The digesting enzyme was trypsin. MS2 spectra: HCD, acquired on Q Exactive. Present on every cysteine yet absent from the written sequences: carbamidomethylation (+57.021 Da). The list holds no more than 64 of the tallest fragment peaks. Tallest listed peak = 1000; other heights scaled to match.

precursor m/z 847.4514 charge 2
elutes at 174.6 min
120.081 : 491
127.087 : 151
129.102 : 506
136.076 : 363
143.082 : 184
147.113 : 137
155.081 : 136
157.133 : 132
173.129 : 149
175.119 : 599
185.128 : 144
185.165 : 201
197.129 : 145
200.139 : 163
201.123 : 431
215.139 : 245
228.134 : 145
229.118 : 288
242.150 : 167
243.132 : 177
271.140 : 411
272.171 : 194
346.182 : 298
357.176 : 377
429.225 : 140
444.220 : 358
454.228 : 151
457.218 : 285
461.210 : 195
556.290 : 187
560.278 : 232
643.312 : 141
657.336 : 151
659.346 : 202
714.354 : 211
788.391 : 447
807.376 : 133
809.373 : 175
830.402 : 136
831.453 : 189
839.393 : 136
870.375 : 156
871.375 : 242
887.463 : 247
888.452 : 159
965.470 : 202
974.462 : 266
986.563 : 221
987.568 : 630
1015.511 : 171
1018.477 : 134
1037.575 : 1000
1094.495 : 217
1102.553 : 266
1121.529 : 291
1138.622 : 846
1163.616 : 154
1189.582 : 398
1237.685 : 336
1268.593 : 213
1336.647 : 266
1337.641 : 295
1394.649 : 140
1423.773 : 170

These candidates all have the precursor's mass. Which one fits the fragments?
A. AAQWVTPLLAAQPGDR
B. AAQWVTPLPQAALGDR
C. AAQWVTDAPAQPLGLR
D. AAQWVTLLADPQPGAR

Answer: A
Matched b and y ions by option: 13 for A, 11 for B, 10 for C and 10 for D.

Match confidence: 0.99
Explained peaks: 175.119 is y1 +R | 444.220 is y4 +PGD | 643.312 is y6 +AQ | 714.354 is y7 +A | 1037.575 is y10 +PLL | 1138.622 is y11 +T | 1237.685 is y12 +V | 1423.773 is y13 +W | 143.082 is b2 +AA | 271.140 is b3 +Q | 457.218 is b4 +W | 556.290 is b5 +V | 657.336 is b6 +T | 429.225 is a4